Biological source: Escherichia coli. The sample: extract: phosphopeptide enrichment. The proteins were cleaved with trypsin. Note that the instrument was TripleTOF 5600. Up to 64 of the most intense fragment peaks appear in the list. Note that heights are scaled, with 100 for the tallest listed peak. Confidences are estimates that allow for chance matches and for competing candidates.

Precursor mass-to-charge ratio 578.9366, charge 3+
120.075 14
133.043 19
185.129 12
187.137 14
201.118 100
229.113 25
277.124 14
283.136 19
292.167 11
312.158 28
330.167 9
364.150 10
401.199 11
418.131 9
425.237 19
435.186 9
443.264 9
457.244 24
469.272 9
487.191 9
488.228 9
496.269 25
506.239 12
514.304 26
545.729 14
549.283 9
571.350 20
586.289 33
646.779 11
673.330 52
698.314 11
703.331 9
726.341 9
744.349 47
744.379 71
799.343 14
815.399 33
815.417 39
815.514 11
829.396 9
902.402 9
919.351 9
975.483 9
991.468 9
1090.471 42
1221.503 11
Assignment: DITLAMDC(cam)AASEFYK (99%)
Modifications: carbamidomethylation on C8 | Cleavages seen: 10 of 14 | Protein: Enolase (eno, P0A6Q1) | Residues: 240-254 | Taxon: Escherichia coli | Neutral mass: 1733.788 Da | Order not fixed by the main ion series: D1-T3, F13-K15
Interpreted peaks:
* 457.244 = y3
* 586.289 = y4
* 673.330 = y5
* 744.349 = y6
* 815.399 = y7
* 488.228 = y8 2+
* 1090.471 = y9
* 545.729 = y9 2+
* 1221.503 = y10
* 646.779 = y11 2+
* 330.167 = b3
* 292.167 = y2-H2O
* 726.341 = y6-H2O
* 312.158 = b3-H2O
* 425.237 = b4-H2O
* 496.269 = b5-H2O
* 364.150 = internal SEF
* 133.043 = imm(C(cam))